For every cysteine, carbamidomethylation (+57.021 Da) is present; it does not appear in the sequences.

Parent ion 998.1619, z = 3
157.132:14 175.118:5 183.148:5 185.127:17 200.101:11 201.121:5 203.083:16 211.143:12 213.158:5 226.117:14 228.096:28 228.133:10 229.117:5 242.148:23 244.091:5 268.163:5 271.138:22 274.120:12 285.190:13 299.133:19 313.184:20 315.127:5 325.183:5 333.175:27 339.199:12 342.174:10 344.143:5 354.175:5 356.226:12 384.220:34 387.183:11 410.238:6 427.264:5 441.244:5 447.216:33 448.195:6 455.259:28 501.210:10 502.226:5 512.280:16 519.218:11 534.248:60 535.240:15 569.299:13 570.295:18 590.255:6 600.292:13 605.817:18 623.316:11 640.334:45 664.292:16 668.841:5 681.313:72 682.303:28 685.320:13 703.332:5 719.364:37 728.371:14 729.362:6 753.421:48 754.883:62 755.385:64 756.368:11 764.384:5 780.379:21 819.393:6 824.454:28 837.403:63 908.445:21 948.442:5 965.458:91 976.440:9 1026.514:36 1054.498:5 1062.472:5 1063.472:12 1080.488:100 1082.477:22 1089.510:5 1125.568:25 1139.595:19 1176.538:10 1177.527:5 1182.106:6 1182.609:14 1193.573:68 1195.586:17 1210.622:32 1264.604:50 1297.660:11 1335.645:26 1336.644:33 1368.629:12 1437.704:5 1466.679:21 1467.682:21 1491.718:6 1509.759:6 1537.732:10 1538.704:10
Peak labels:
  333.175 y3
  447.216 y4
  534.248 y5
  681.313 y6
  780.379 y7
  837.403 y8
  908.445 y9
  965.458 y10
  1080.488 y11
  1193.573 y12
  1264.604 y13
  1335.645 y14
  1466.679 y15
  1537.732 y16
  185.127 b2
  242.148 b3
  313.184 b4
  384.220 b5
  455.259 b6
  512.280 b7
  640.334 b8
  753.421 b9
  824.454 b10
  1026.514 b12
  1139.595 b13
  1210.622 b14
  1297.660 b15
  664.292 y6-NH3
  819.393 y8-H2O
  948.442 y10-NH3
  1062.472 y11-H2O
  1063.472 y11-NH3
  1176.538 y12-NH3
  623.316 b8-NH3
  1437.704 b17-H2O
  1509.759 b18-NH3
  157.132 a2
  285.190 a4
  356.226 a5
  427.264 a6
  200.101 internal GAA
  201.121 internal DL-CO
  203.083 internal AM
  228.133 internal AGV
  229.117 internal DL
  244.091 internal DGA
  271.138 internal GAAA
  274.120 internal AMA
  387.183 internal IASD
  1336.644 y14+i
  1467.682 y15+i
ID: ALGAAAGQIASDLASGTAMAAIDGAGVFSNGEK
Probability: 0.99
Modified residues: none
Theoretical neutral mass: 2991.4608 Da
Mass error: +1.0 ppm
Intensity explained: 67%
Bonds covered: 27 of 32
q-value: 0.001
Order not shown by the fragments: A1-L2, S11-D12, G16-T17, G31-K33

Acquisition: Peptides were generated by digestion with trypsin. The spectra were recorded on Q Exactive.